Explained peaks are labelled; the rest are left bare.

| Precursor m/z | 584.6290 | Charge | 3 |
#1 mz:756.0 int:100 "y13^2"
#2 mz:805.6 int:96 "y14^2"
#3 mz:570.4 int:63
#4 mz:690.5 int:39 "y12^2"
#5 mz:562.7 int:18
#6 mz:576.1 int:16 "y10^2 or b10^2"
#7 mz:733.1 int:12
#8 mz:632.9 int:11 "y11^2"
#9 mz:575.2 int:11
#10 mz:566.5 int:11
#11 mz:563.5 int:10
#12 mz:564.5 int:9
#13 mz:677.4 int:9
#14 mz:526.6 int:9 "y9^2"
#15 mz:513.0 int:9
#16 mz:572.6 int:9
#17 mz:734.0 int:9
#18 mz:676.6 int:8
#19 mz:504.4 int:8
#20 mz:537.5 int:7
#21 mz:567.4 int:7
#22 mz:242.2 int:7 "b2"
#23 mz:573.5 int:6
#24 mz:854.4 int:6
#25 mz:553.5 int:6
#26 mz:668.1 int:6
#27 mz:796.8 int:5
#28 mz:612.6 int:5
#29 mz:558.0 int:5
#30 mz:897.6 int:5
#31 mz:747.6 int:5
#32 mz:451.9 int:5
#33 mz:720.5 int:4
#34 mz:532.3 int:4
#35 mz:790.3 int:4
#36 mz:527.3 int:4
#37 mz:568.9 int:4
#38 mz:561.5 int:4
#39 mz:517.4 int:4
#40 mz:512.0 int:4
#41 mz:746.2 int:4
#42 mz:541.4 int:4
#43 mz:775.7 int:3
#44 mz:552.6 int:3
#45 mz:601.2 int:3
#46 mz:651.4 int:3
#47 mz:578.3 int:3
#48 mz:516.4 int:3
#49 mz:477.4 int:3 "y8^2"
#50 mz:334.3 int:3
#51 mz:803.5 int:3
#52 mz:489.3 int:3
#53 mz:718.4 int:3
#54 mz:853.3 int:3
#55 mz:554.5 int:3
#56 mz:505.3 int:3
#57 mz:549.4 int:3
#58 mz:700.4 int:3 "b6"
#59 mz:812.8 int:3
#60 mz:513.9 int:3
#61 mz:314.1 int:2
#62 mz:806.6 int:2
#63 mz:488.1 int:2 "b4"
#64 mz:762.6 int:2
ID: [+43.0058]-VVMDLVVNHTSTEHK 85%
Error: -1.2 ppm | Matched intensity: 45% | Bonds covered: 6 of 14 | From protein: Trehalose-6-phosphate hydrolase (treA, P39795) | Residues: 98-112 | Residues whose order the peaks leave open: L5-V6, N8-K15

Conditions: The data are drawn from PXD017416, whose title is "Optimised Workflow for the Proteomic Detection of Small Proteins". Material from Bacillus subtilis subsp. subtilis str. 168 was analysed. Sample conditions: strain: 168 trp+; material: cells; extract: Lys-C digest; method: LTQ Orbitrap Elite, CID. Ions fragmented via CID. Fragment m/z values are accurate only to about 0.5.